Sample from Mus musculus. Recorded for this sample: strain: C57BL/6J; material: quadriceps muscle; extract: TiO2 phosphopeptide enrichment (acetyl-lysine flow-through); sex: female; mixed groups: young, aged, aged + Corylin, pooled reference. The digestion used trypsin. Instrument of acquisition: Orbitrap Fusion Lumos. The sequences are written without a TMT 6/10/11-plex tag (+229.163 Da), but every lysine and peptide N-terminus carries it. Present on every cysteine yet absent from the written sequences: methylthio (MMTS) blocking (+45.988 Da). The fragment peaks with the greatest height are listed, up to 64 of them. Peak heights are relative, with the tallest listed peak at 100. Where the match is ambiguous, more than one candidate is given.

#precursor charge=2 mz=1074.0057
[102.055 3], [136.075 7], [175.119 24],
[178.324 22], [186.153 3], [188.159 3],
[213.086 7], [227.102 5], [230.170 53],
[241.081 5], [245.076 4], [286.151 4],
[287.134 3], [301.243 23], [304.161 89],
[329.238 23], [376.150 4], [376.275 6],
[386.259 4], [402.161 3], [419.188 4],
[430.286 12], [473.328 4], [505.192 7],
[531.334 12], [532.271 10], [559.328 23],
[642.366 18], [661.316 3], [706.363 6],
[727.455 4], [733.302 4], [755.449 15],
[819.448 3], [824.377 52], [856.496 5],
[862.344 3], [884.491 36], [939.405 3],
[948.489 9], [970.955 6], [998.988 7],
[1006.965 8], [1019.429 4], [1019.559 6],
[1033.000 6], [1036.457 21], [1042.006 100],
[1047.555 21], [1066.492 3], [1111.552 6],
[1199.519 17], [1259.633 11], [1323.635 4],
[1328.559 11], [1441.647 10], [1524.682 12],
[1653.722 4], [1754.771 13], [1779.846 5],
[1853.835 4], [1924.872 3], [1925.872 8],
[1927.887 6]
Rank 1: VTEM[+15.9949]LEYPDYELDER
How sure: confident, 99%
Chemical formula: C91[13C]4H144N19[15N]O34S
Intensity explained: 85%
Bonds covered: 14 of 14
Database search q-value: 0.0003
Organism: Mus musculus
Assigned peaks:
| m/z | ion |
|---|---|
| 175.119 | y1 |
| 304.161 | y2 |
| 419.188 | y3 |
| 532.271 | y4 |
| 661.316 | y5 |
| 824.377 | y6 |
| 939.405 | y7 |
| 1036.457 | y8 |
| 1199.519 | y9 |
| 1328.559 | y10 |
| 1441.647 | y11 |
| 329.238 | b1 |
| 430.286 | b2 |
| 559.328 | b3 |
| 706.363 | b4 |
| 819.448 | b5 |
| 948.489 | b6 |
| 1111.552 | b7 |
| 1323.635 | b9 |
| 286.151 | y2-H2O |
| 287.134 | y2-NH3 |
| 402.161 | y3-NH3 |
| 1019.429 | y8-NH3 |
| 1524.682 | y12-CH4SO |
| 1653.722 | y13-CH4SO |
| 1754.771 | y14-CH4SO |
| 642.366 | b4-CH4SO |
| 755.449 | b5-CH4SO |
| 884.491 | b6-CH4SO |
| 1047.555 | b7-CH4SO |
| 1259.633 | b9-CH4SO |
| 1779.846 | b13-CH4SO |
| 301.243 | a1 |
| 531.334 | a3 |
| 1042.006 | precursor-CH4SO²⁺ |
| 213.086 | internal-PD |
| 245.076 | internal-DE |
| 376.150 | internal-YPD |
| 505.192 | internal-EYPD |
| 733.302 | internal-PDYELD |
| 102.055 | Imm-E |
| 136.075 | Imm-Y |
| 230.170 | whole tag |